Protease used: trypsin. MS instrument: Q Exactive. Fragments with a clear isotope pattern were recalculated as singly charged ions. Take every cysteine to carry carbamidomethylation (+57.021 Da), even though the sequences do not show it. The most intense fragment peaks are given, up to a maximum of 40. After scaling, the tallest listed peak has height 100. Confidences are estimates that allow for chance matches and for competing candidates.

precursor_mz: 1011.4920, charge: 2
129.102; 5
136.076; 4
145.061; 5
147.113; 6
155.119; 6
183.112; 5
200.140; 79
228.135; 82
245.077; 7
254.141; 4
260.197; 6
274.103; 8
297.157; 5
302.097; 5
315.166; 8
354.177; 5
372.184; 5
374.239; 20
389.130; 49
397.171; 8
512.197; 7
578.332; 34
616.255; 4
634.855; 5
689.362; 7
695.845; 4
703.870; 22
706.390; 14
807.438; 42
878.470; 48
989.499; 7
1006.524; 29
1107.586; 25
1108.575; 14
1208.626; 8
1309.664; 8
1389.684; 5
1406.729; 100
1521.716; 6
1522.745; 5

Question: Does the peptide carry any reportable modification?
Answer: The answer is no.

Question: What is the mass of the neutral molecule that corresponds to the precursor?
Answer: From (m/z − 1.00728) × 2 we get 2020.969 Da.

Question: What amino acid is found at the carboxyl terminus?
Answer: Lysine, symbol K.

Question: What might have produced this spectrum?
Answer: NLSGEDPTTTQATQGFNIK
Confidence: near certain, 99%

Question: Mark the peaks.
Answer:
129.10  y1-H2O
145.06  int(SG)
147.11  y1
200.14  a2
228.14  b2
245.08  int(ED)
260.20  y2
274.10  int(SGE)
297.16  b3-H2O
302.10  int(GED)
315.17  b3
354.18  b4-H2O
372.18  b4
374.24  y3
389.13  int(SGED)
578.33  y5
616.26  b6
689.36  y6-NH3
703.87  y13^2
706.39  y6
807.44  y7
878.47  y8
989.50  y9-NH3
1006.52  y9
1107.59  y10
1208.63  y11
1309.66  y12
1389.68  y13-NH3
1406.73  y13